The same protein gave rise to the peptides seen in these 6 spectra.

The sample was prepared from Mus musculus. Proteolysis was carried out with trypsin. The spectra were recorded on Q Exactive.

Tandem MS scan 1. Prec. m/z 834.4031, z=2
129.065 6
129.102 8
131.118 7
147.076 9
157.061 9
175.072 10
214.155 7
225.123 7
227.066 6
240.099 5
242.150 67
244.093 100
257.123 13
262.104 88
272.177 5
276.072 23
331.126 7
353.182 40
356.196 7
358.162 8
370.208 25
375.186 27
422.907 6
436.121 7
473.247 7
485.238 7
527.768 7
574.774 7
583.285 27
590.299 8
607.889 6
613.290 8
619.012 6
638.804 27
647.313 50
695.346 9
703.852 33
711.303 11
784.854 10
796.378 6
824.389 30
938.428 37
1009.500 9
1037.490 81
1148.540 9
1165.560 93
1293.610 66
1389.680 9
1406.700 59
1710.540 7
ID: SSSSPQHLNVQQLQD, probability 0.98
Peak labels: 147.076 [a2], 157.061 [b2-H2O], 175.072 [b2], 214.155 [QL-CO internal], 242.150 [QL internal], 244.093 [b3-H2O], 257.123 [QQ internal], 262.104 [b3], 331.126 [b4-H2O], 358.162 [y3-NH3], 370.208 [QQL internal], 375.186 [y3], 485.238 [y4-H2O], 574.774 [b11-NH3++], 583.285 [b11++], 590.299 [PQHLN internal], 613.290 [y5-H2O], 638.804 [b12-NH3++], 647.313 [b12++], 695.346 [b13-NH3++], 703.852 [b13++], 711.303 [b7], 824.389 [b8], 938.428 [b9], 1009.500 [a10], 1037.490 [b10], 1148.540 [b11-NH3], 1165.560 [b11], 1293.610 [b12], 1389.680 [b13-NH3], 1406.700 [b13]

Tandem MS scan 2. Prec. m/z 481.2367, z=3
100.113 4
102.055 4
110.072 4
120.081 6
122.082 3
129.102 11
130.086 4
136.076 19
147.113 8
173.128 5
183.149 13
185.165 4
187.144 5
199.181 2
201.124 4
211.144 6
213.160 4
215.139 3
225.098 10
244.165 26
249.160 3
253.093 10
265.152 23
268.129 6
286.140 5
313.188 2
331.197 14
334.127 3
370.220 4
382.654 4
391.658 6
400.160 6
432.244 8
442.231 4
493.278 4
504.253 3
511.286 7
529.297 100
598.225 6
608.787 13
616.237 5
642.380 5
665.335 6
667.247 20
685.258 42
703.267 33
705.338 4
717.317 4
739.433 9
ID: N[Deamidated]HFESSPLPTSPK, probability 0.99
Peak labels: 102.055 [imm. E], 110.072 [imm. H], 120.081 [imm. F], 129.102 [y1-H2O], 130.086 [y1-NH3], 147.113 [y1], 183.149 [PL-CO internal], 211.144 [PL internal], 225.098 [a2], 244.165 [y2], 253.093 [b2], 265.152 [y5++], 268.129 [PTS-H2O internal], 286.140 [PTS internal], 313.188 [y3-H2O], 331.197 [y3], 370.220 [y7++], 391.658 [b7-H2O++], 400.160 [b3], 432.244 [y4], 511.286 [y5-H2O], 529.297 [y5], 598.225 [b5-H2O], 616.237 [b5], 642.380 [y6], 685.258 [b6-H2O], 703.267 [b6], 739.433 [y7]

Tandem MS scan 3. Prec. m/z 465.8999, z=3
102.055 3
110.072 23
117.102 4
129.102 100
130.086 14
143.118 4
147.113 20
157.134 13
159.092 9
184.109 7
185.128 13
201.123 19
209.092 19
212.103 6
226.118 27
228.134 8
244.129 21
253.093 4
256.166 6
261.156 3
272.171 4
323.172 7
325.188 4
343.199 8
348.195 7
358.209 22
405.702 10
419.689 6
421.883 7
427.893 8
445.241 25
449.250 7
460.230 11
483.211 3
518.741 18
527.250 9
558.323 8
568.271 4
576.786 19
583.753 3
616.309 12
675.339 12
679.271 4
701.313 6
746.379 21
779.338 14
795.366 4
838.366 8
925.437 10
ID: DKVQDN[Deamidated]HLSPNK, probability 0.98
Peak labels: 110.072 [imm. H], 129.102 [y1-H2O], 130.086 [y1-NH3], 147.113 [y1], 184.109 [PN-CO internal], 201.123 [LS internal], 212.103 [PN internal], 226.118 [b2-H2O], 228.134 [VQ internal], 244.129 [b2], 253.093 [N[Deamidated]H internal], 261.156 [y2], 325.188 [b3-H2O], 343.199 [b3], 348.195 [y6++], 358.209 [y3], 419.689 [b7++], 445.241 [y4], 460.230 [p-NH3+++], 518.741 [y9-NH3++], 527.250 [y9++], 558.323 [y5], 568.271 [b10++], 576.786 [y10++], 701.313 [b6], 838.366 [b7], 925.437 [y8]

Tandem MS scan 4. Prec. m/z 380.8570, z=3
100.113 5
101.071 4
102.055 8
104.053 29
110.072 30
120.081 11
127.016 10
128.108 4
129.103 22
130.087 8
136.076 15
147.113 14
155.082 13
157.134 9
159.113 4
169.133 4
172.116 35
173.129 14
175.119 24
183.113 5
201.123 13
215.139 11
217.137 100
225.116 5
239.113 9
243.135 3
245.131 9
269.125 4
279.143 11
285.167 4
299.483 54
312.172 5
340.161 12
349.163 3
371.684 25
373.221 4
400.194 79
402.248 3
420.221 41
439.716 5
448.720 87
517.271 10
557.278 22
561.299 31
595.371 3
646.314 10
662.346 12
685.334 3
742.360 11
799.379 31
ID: MLPGGGAHGSTR, probability 0.99
Peak labels: 104.053 [imm. M], 110.072 [imm. H], 155.082 [PG internal], 175.119 [y1], 217.137 [a2], 245.131 [b2], 269.125 [PGGG internal], 279.143 [y5++], 299.483 [y10+++], 340.161 [PGGGA internal], 371.684 [y8++], 400.194 [y9++], 420.221 [y4], 439.716 [y10-H2O++], 448.720 [y10++], 557.278 [y5], 685.334 [y7], 742.360 [y8], 799.379 [y9]

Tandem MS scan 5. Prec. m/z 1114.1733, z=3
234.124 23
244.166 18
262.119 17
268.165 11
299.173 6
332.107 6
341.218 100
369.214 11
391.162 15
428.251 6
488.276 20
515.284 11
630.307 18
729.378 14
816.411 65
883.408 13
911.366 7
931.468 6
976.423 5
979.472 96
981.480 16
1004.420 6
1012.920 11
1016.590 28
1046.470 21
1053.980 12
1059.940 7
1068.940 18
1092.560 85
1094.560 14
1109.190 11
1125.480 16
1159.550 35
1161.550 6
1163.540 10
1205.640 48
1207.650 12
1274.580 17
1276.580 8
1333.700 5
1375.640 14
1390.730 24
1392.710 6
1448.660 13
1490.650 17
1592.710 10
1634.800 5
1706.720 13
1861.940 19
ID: NFEAGVHQYIDTDTDDEGQLLYSVDSSPPK, probability 0.99
Peak labels: 234.124 [a2], 244.166 [y2], 262.119 [b2], 299.173 [GQL internal], 332.107 [DTD internal], 341.218 [y3], 391.162 [b3], 428.251 [y4], 515.284 [y5], 630.307 [y6], 729.378 [y7], 816.411 [y8], 883.408 [b8], 979.472 [y9], 1004.420 [b18++], 1046.470 [b9], 1059.940 [b19-NH3++], 1092.560 [y10], 1159.550 [b10], 1205.640 [y11], 1274.580 [b11], 1333.700 [y12], 1375.640 [b12], 1390.730 [y13], 1490.650 [b13], 1634.800 [y15], 1706.720 [b15]

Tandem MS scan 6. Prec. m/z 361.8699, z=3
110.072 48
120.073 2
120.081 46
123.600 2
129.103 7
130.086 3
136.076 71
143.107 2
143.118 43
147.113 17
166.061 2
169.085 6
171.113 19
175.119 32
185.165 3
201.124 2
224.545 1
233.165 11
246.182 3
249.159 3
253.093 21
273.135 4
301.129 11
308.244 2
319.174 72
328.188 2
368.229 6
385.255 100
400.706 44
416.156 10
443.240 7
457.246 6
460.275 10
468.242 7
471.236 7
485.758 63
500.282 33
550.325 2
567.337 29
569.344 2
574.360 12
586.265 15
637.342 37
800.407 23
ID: LGLYHDPLR, probability 0.99
Peak labels: 110.072 [imm. H], 136.076 [imm. Y], 143.118 [a2], 171.113 [b2], 175.119 [y1], 253.093 [HD internal], 273.135 [YH-CO internal], 301.129 [YH internal], 319.174 [y5++], 368.229 [y3-NH3], 385.255 [y3], 400.706 [y6++], 416.156 [YHD internal], 457.246 [y7++], 471.236 [GLYH internal], 485.758 [y8++], 500.282 [y4], 637.342 [y5], 800.407 [y6]

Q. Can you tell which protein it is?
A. Potassium voltage-gated channel subfamily B member 1 (Kcnb1, Q03717).

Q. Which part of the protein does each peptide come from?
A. DKVQDNHLSPNK (476-487), SSSSPQHLNVQQLQD (517-531), LGLYHDPLR (687-695), NFEAGVHQYIDTDTDDEGQLLYSVDSSPPK (746-775), NHFESSPLPTSPK (794-806), MLPGGGAHGSTR (842-853).

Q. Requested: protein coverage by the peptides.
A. They account for 91 of the protein's 857 residues (11%).